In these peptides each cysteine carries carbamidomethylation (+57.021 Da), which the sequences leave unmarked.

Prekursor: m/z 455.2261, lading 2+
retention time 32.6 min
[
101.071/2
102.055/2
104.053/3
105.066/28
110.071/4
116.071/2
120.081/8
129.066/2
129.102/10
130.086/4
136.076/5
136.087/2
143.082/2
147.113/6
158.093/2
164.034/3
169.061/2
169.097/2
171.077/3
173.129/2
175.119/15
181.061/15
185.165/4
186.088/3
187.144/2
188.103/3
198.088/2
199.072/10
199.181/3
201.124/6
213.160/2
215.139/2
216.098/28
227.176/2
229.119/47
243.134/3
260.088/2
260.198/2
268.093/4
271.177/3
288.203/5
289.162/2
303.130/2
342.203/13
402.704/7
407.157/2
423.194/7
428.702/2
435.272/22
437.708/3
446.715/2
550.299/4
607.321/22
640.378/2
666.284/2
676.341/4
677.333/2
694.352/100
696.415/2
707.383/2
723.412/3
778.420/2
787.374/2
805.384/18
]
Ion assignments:
y1: 175.12
y2: 288.20
y3: 435.27
y4: 550.30
y5: 607.32
y6: 694.35
b2: 216.10
b3: 303.13
y1-17: 158.09
y2-17: 271.18
y6-18: 676.34
y6-17: 677.33
y7-17: 805.38
y7-18(2+): 402.70
b2-18: 198.09
b2-17: 199.07
a2: 188.10
prec-17(2+): 446.72
internal SGD: 260.09
internal SGDF: 407.16
Q immonium: 101.07
F immonium: 120.08
Top hit: SQSGDFLR
Chance of being right: 0.99
Molecular formula: C38H60N12O14; Calculated monoisotopic mass: 908.4352 Da; Mass error: +2.7 ppm; Matched intensity: 55%; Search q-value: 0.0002; From protein: peptidylprolyl isomerase (Fkbp9, G3HMQ0); Neutral mass: 908.438 Da

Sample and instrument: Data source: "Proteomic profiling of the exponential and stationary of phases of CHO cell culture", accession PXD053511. Sample species: Cricetulus griseus. Sample conditions: strain: CHO-K1GS (non-antibody producing); material: cell pellet; medium: CD FortiCHO with 4 mM L-glutamine; treatment: cycloheximide before harvest; dose: 100 µg/ml for 5 min; time: 96 h (exponential phase). Digestion: trypsin. Run on Orbitrap Eclipse, fragmented with HCD.